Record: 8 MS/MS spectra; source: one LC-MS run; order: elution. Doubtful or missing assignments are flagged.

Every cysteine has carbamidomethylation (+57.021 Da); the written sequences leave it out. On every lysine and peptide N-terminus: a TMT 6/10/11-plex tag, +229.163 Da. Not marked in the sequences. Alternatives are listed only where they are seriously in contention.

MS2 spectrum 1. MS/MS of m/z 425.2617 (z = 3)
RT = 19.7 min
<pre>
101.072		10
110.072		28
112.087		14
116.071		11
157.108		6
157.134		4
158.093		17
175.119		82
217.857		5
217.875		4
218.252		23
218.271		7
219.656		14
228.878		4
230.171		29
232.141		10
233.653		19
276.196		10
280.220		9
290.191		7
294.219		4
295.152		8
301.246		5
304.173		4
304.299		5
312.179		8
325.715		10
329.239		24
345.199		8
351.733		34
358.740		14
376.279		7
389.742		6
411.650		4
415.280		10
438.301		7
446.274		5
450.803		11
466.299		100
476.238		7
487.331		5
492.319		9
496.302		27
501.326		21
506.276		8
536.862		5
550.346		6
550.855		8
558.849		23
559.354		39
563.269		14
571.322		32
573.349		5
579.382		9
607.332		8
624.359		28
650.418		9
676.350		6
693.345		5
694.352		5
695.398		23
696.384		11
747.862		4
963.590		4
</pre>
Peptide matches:
1. VHLAQALHR, 99%
Precursor mass error: +1.2 ppm | Share of listed intensity explained: 54% | Precursor neutral mass: 1272.763 Da
Fragment annotation: 466.299 is b2 | 175.119 is y1 | 230.171 is intact tag | 624.359 is y5 | 110.072 is imm(H) | 496.302 is y4 | 329.239 is b1 | 695.398 is y6 | 233.653 is b2^2+ | 158.093 is y1-17 | 112.087 is imm(R-17) | 101.072 is imm(Q) | 325.715 is b4^2+ | 650.418 is b4 | 579.382 is b3 | 607.332 is y5-17 | 312.179 is y2 | 295.152 is y2-17 | 290.191 is b3^2+ | 438.301 is a2 | 157.108 is y1-18 | 389.742 is b5^2+ | 301.246 is a1 | 304.173 is y5-17^2+

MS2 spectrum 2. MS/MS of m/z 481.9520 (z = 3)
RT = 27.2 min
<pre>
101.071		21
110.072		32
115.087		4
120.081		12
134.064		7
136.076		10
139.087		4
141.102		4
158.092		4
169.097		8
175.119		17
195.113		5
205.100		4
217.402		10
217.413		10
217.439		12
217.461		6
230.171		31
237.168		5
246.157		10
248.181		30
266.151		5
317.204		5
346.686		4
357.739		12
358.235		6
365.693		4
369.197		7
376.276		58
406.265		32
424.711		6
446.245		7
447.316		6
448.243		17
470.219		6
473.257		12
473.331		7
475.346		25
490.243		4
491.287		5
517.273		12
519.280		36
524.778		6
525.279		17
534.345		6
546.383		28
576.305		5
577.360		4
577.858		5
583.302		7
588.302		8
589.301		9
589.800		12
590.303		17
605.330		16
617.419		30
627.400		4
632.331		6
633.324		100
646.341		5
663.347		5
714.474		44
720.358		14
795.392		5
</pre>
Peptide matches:
1. SMANPPAAVK, 99%
Precursor mass error: +1.4 ppm | Share of listed intensity explained: 53% | Precursor neutral mass: 1442.834 Da
Fragment annotation: 633.324 is b4 | 376.276 is y1 | 714.474 is y5 | 519.280 is b3 | 406.265 is y6^2+ | 230.171 is intact tag | 617.419 is y4 | 546.383 is y3 | 475.346 is y2 | 448.243 is b2 | 605.330 is a4 | 357.739 is y5^2+ | 169.097 is int. PA | 317.204 is b1 | 266.151 is int. PPA | 195.113 is int. PP | 491.287 is a3 | 141.102 is int. PA-28

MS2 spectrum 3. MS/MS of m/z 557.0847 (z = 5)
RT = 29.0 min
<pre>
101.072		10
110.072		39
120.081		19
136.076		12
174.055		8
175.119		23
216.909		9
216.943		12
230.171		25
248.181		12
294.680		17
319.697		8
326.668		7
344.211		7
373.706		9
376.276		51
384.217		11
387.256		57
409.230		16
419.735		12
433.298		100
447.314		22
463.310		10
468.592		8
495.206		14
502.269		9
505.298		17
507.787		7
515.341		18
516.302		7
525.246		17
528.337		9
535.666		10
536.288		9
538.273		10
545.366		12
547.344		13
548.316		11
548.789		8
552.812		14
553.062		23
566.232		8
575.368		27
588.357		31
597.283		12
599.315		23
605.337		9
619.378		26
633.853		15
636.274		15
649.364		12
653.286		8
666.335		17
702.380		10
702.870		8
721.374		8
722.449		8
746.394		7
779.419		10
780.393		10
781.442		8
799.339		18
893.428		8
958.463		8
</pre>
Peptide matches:
1. FQM[Oxidation]QVLPQCGHAVHEDAPDK, 90%
Precursor mass error: +3.3 ppm | Share of listed intensity explained: 23% | Precursor neutral mass: 2780.387 Da
Fragment annotation: 376.276 is y1 | 110.072 is imm(H) | 588.357 is y3 | 230.171 is intact tag | 120.081 is imm(F) | 505.298 is b2 | 294.680 is y3^2+ | 597.283 is y14^3+ | 101.072 is imm(Q) | 780.393 is b4

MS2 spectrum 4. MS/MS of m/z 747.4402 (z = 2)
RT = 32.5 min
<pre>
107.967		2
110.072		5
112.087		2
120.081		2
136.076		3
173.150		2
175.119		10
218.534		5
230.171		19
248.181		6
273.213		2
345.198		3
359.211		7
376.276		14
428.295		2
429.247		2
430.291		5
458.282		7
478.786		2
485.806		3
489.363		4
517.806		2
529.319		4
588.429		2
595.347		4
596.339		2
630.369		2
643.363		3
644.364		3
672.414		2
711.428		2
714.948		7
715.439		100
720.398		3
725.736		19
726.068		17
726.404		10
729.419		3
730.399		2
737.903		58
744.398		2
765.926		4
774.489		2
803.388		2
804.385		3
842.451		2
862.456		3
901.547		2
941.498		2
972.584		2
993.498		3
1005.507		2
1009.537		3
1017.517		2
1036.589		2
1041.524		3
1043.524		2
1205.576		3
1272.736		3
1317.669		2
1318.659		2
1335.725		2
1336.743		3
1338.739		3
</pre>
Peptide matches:
1. EVATM[Oxidation]EVLK, 90%
Precursor mass error: +5.5 ppm | Share of listed intensity explained: 41% | Precursor neutral mass: 1492.866 Da
Fragment annotation: 715.439 is precursor-64^2+ | 230.171 is intact tag | 376.276 is y1 | 359.211 is b1 | 458.282 is b2 | 430.291 is a2 | 489.363 is y2 | 529.319 is b3 | 588.429 is y3 | 630.369 is b4 | 1005.507 is b7 | 842.451 is b6-64 | 1036.589 is y7

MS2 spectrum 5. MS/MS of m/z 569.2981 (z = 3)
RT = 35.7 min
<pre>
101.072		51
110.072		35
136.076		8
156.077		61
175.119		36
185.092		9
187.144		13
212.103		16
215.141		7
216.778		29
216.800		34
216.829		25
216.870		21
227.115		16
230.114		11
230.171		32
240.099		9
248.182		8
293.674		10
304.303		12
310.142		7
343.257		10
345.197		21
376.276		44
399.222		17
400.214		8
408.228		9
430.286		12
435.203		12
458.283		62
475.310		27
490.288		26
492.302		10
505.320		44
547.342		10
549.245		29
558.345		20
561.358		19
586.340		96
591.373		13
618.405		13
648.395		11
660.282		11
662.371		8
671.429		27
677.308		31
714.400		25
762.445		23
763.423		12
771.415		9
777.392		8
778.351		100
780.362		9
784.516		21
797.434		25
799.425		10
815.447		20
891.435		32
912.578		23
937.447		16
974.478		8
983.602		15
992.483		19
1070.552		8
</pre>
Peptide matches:
1. DIQQTLTQNMER, 99%
Precursor mass error: +3.3 ppm | Share of listed intensity explained: 45% | Precursor neutral mass: 1704.872 Da
Fragment annotation: 778.351 is y6 | 586.340 is b3 | 458.283 is b2 | 101.072 is imm(Q) | 175.119 is y1 | 891.435 is y7 | 230.171 is intact tag | 677.308 is y5 | 549.245 is y4 | 797.434 is b5-18 | 714.400 is b4 | 345.197 is b1 | 558.345 is a3 | 815.447 is b5 | 992.483 is y8 | 430.286 is a2 | 435.203 is y3 | 660.282 is y5-17 | 974.478 is y8-18

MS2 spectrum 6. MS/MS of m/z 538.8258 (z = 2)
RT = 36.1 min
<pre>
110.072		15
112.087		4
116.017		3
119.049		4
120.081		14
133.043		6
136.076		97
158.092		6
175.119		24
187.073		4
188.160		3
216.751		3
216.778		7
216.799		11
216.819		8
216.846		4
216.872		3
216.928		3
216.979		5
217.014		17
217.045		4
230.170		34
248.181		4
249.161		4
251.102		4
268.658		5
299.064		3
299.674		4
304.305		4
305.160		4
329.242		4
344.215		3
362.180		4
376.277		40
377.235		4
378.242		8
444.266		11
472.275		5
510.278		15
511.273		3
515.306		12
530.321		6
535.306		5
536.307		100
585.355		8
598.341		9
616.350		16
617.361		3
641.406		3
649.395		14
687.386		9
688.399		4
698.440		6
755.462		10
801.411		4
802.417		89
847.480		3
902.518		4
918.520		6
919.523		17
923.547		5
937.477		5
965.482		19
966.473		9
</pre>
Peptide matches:
1. NQLLGFR, 90%
Precursor mass error: +2.7 ppm | Share of listed intensity explained: 16% | Precursor neutral mass: 1075.637 Da
Fragment annotation: 230.170 is intact tag | 175.119 is y1 | 120.081 is imm(F) | 755.462 is b5 | 585.355 is b3 | 698.440 is b4 | 158.092 is y1-17 | 472.275 is b2 | 112.087 is imm(R-17) | 362.180 is y3-17 | 305.160 is y2-17 | 344.215 is b1
Further peaks fit a co-eluting peptide: VDATADYICK, charge 3, m/z 538.63; its peaks: 376.277 is y1 | 444.266 is b2 | 515.306 is b3 | 536.307 is y2 | 616.350 is b4 | 649.395 is y3 | 687.386 is b5 | 802.417 is b6 | 965.482 is b7

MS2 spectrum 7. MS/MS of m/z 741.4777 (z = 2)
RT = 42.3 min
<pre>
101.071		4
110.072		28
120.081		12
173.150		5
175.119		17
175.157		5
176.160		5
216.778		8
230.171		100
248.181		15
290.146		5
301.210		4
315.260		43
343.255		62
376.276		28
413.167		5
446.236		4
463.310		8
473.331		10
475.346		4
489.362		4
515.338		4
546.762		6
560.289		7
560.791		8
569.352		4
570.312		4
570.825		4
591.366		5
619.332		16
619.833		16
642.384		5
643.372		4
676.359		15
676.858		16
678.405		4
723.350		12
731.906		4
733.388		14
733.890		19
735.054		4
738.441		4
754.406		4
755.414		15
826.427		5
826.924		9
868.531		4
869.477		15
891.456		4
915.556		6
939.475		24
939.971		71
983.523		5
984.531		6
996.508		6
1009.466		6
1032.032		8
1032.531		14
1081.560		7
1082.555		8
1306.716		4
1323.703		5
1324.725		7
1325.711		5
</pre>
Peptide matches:
1. TIGIIEHLK, 60%
2. another sequence or form, 40%
Precursor neutral mass: 1480.941 Da
Fragment annotation: 230.171 is intact tag | 376.276 is y1 | 110.072 is imm(H) | 473.331 is a3 | 489.362 is y2 | 738.441 is y4-17 | 868.531 is y5

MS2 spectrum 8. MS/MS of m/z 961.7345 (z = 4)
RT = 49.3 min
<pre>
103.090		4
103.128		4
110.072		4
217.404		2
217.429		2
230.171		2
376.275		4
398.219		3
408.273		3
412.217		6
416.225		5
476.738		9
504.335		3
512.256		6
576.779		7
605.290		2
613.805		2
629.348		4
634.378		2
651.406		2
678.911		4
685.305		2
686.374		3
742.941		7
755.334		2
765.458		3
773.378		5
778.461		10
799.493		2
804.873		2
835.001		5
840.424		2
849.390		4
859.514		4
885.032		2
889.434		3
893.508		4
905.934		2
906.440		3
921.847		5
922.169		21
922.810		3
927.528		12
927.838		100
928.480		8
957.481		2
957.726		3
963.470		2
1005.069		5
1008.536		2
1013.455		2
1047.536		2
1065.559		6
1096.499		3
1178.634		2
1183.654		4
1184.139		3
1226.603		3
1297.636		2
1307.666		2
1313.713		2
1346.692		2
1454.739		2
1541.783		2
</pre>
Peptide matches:
1. GVGADGHEAEGCGTVALLLEHSFEIGDGANFQK, 99%
Precursor mass error: +3.9 ppm | Share of listed intensity explained: 30% | Precursor neutral mass: 3842.909 Da
Fragment annotation: 476.738 is b8^2+ | 576.779 is b10^2+ | 512.256 is b9^2+ | 1065.559 is y8 | 412.217 is b7^2+ | 849.390 is b16^2+ | 893.508 is y6 | 110.072 is imm(H) | 376.275 is y1 | 629.348 is b5 | 957.726 is precursor-17^4+ isotope | 906.440 is b17^2+ isotope | 889.434 is b24^3+ | 686.374 is b6 | 504.335 is y2 | 765.458 is y4 | 905.934 is b17^2+ | 1047.536 is y8-18 | 755.334 is b14-18^2+ | 230.171 is intact tag | 605.290 is b11^2+ | 1178.634 is y9 | 957.481 is precursor-17^4+ | 651.406 is y3 | 1346.692 is y23^2+ | 1541.783 is y12 | 685.305 is b12^2+ | 1307.666 is y10 | 634.378 is y3-17 | 1454.739 is y11 | 804.873 is b15-18^2+ | 1008.536 is y7

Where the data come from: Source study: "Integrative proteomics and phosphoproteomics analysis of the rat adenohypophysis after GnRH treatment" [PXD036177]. The material is from Rattus norvegicus. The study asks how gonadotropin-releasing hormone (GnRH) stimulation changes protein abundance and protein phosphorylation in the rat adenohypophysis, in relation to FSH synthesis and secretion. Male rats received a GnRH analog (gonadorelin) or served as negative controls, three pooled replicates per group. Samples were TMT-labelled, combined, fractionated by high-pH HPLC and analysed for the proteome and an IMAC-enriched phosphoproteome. Digestion: trypsin. The measurements used Q Exactive HF as the mass spectrometer and HCD for fragmentation.